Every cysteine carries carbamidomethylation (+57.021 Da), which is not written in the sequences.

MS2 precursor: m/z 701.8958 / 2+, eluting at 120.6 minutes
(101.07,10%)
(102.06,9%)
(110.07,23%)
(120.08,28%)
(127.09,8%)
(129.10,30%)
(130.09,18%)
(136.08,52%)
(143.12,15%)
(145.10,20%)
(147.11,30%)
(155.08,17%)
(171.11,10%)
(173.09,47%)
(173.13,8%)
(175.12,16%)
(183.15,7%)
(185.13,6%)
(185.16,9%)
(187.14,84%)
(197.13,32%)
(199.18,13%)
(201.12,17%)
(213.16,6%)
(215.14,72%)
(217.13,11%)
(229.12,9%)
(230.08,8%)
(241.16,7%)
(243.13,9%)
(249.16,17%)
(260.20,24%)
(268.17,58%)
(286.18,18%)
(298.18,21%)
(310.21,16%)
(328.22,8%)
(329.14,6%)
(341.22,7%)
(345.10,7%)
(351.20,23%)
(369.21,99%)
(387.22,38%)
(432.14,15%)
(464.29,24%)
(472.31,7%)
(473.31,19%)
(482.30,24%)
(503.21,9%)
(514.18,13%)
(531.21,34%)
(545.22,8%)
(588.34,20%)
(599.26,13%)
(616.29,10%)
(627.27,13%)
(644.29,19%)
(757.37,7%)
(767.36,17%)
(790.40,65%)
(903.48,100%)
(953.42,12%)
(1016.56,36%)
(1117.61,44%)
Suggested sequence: ATITIISDDNVLK (0.99)
Modified residues: none
Elemental formula: C61H107N15O22
Calculated mass: 1401.7715 Da
Error: +3.9 ppm
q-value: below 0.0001
Source protein: Calx-beta domain-containing protein (ncx-3, G5ECW0)
Position in protein: 574-586
Organism: Caenorhabditis elegans
Measured neutral mass: 1401.777 Da
Peak identities:
m/z 129.10: y1-H2O
m/z 130.09: y1-NH3
m/z 145.10: a2
m/z 147.11: y1
m/z 155.08: b2-H2O
m/z 173.09: b2
m/z 173.13: int IS-CO
m/z 185.16: int VL-CO
m/z 187.14: int TI-CO
m/z 197.13: int TI-H2O
m/z 201.12: int IS
m/z 213.16: int VL
m/z 215.14: int TI
m/z 230.08: int DN
m/z 260.20: y2
m/z 268.17: b3-H2O
m/z 286.18: b3
m/z 310.21: int ITI-H2O
m/z 328.22: int ITI
m/z 329.14: int DNV
m/z 345.10: int DDN
m/z 369.21: b4-H2O
m/z 387.22: b4
m/z 432.14: int SDDN
m/z 473.31: y4
m/z 482.30: b5-H2O
m/z 588.34: y5
m/z 790.40: y7
m/z 903.48: y8
m/z 1016.56: y9
m/z 1117.61: y10

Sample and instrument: Organisms in this study: Caenorhabditis elegans and Homo sapiens. The digestion used trypsin. Precursors were fragmented using HCD; instrument: Q Exactive HF.